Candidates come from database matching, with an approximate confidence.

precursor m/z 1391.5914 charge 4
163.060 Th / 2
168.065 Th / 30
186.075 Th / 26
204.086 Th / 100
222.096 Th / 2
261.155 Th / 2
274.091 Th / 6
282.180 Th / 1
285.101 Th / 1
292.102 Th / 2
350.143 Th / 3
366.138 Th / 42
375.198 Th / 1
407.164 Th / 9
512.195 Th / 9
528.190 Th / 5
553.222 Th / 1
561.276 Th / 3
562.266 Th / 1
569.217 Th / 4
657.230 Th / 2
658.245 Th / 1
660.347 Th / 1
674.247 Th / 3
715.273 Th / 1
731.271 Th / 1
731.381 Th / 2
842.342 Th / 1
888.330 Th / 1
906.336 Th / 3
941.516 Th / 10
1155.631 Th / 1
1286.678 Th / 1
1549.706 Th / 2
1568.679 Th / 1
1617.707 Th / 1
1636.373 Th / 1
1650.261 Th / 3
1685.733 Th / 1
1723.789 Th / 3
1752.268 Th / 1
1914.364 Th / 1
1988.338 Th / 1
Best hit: unassigned
Precursor neutral mass: 5562.336 Da

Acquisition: Proteins were proteolysed with trypsin. Fragmentation used: HCD.